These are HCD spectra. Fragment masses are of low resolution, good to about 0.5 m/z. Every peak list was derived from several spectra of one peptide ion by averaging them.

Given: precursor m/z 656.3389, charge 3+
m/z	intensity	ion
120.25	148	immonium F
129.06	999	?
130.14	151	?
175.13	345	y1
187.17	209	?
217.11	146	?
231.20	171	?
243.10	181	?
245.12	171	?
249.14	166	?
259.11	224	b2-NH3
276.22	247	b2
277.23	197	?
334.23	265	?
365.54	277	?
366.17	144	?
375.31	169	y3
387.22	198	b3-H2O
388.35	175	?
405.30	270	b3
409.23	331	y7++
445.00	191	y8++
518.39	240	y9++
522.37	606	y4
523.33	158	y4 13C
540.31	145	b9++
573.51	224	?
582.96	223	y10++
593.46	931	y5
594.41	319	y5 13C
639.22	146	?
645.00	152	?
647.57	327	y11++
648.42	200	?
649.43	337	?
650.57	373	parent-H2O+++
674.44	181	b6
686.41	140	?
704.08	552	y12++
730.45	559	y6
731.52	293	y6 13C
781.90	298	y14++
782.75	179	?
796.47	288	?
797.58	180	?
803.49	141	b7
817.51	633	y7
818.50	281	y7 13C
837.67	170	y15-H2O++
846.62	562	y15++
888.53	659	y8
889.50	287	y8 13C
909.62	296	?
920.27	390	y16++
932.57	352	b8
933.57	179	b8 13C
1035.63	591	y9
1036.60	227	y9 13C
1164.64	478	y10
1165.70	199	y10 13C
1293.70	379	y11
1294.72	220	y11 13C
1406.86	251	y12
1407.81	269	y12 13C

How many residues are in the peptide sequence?
The peptide is 17 residues long.

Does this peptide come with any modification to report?
No modifications to list.

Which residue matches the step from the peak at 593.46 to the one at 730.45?
Gap: 136.99 | Match: histidine (H) | Residue mass: 137.06

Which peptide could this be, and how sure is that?
KFEGVLEEFASHAFSLR
Posterior probability: 99%

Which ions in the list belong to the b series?
b2, b3, b6, b7, b8 and b9.

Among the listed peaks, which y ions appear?
y1, y3, y4, y5, y6, y7, y8, y9, y10, y11, y12, y14, y15 and y16.

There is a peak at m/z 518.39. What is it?
The ion at m/z 518.39 is y9++, corresponding to the last 9 residues (FASHAFSLR), charge 2+.